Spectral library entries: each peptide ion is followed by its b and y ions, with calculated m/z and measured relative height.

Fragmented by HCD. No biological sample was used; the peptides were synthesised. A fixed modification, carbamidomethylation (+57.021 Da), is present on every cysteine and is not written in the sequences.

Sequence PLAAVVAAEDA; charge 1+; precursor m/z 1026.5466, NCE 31
353.218:1.000 "b4"
452.287:0.880 "b5"
282.181:0.450 "b3"
551.355:0.370 "b6"
622.392:0.240 "b7"
211.144:0.150 "b2"
693.429:0.080 "b8"
822.472:0.040 "b9"
937.499:0.030 "b10"
476.199:0.020 "y5"
575.267:0.020 "y6"
205.082:0.010 "y2"
405.162:0.010 "y4"

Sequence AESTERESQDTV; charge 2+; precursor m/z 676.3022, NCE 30
201.087:1.000 "b2"
1133.471:0.860 "b10"
219.134:0.600 "y2"
1151.517:0.530 "y10"
1018.444:0.490 "b9"
890.385:0.340 "b8"
567.239:0.270 "b10^2"
617.763:0.260 "b11^2"
288.119:0.190 "b3"
1064.485:0.180 "y9"
803.353:0.170 "b7"
118.086:0.140 "y1"
674.310:0.120 "b6"
834.395:0.120 "y7"
963.438:0.100 "y8"
334.161:0.080 "y3"
1234.518:0.080 "b11"
462.219:0.050 "y4"
509.725:0.050 "b9^2"
518.209:0.050 "b5"

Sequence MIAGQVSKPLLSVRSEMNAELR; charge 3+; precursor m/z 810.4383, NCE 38
807.935:1.000 "y14^2"
915.499:0.880 "y16^2"
1093.092:0.790 "y20^2"
288.203:0.700 "y2"
965.033:0.510 "y17^2"
175.119:0.490 "y1"
245.132:0.470 "b2"
1057.573:0.340 "y19^2"
871.983:0.320 "y15^2"
949.441:0.170 "y8"
733.366:0.130 "y6"
759.409:0.130 "y13^2"
646.325:0.120 "y11^2"
316.169:0.110 "b3"
1029.062:0.110 "y18^2"
501.249:0.060 "b5"
1149.634:0.060 "y21^2"
600.317:0.050 "b6"
602.326:0.050 "y5"

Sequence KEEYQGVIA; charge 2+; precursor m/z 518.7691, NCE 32
834.399:1.000 "b7"
735.331:0.890 "b6"
203.139:0.590 "y2"
368.169:0.150 "b6^2"
678.309:0.140 "b5"
339.658:0.110 "b5^2"
550.251:0.090 "b4"
387.187:0.080 "b3"
258.145:0.060 "b2"
947.483:0.050 "b8"

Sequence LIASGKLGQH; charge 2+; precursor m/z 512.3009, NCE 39
156.077:1.000 "y1"
797.426:0.890 "y8"
227.175:0.770 "b2"
341.157:0.610 "y3"
454.241:0.500 "y4"
726.389:0.380 "y7"
639.357:0.250 "y6"
399.217:0.240 "y8^2"
363.698:0.220 "y7^2"
582.336:0.090 "y5"
298.213:0.080 "b3"
455.759:0.080 "y9^2"
284.135:0.070 "y2"
320.182:0.060 "y6^2"
910.510:0.060 "y9"
570.361:0.040 "b6"
291.672:0.020 "y5^2"
683.445:0.020 "b7"

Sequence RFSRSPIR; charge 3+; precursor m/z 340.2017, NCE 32
175.119:1.000 "y1"
385.256:0.557 "y3"
431.748:0.494 "y7^2"
472.288:0.329 "y4"
274.159:0.291 "b4^2"
288.203:0.228 "y2"
391.209:0.228 "b3"
304.177:0.203 "b2"
317.675:0.190 "b5^2"
193.132:0.152 "y3^2"
358.214:0.139 "y6^2"
422.743:0.127 "b7^2"
366.201:0.051 "b6^2"
547.310:0.038 "b4"

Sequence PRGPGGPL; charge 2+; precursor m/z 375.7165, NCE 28
522.278:1.000 "b6"
310.169:0.320 "b7^2"
229.155:0.310 "y2"
261.643:0.100 "b6^2"
465.257:0.090 "b5"
254.161:0.040 "b2"
286.176:0.030 "y3"
132.102:0.020 "y1"
497.272:0.020 "y6"
653.373:0.020 "y7"

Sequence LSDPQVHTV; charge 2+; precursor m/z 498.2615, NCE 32
680.373:1.000 "y6"
356.193:0.570 "y3"
340.690:0.330 "y6^2"
795.400:0.290 "y7"
201.123:0.270 "b2"
882.432:0.270 "y8"
455.261:0.170 "y4"
219.134:0.090 "y2"
316.150:0.090 "b3"
583.320:0.090 "y5"
777.389:0.090 "b7"
110.071:0.060 "imm. H"
398.203:0.050 "y7^2"
118.086:0.030 "y1"
389.198:0.020 "b7^2"
541.262:0.010 "b5"
640.330:0.010 "b6"

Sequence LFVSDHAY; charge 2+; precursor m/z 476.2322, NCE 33
691.305:1.000 "y6"
592.236:0.580 "y5"
261.160:0.510 "b2"
390.177:0.410 "y3"
838.373:0.380 "y7"
182.081:0.250 "y1"
505.204:0.130 "y4"
253.118:0.020 "y2"

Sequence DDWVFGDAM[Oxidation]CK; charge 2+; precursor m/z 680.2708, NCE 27
844.333:1.000 "y7"
417.140:0.580 "b3"
697.264:0.410 "y6"
943.401:0.280 "y8"
516.209:0.200 "b4"
525.216:0.090 "y4"
640.243:0.050 "y5"
307.143:0.040 "y2"
231.061:0.030 "b2"
454.179:0.030 "y3"
565.244:0.030 "y9^2"
663.277:0.030 "b5"
1129.480:0.020 "y9"
147.113:0.010 "y1"
422.670:0.010 "y7^2"

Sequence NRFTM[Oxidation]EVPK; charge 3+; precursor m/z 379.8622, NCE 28
244.166:1.000 "y2"
147.113:0.540 "y1"
519.267:0.300 "b4"
271.151:0.230 "b2"
472.277:0.220 "y4"
418.220:0.190 "b3"
512.268:0.140 "y8^2"
795.345:0.130 "b6"
343.234:0.110 "y3"
619.312:0.110 "y5"
666.303:0.100 "b5"
333.655:0.030 "b5^2"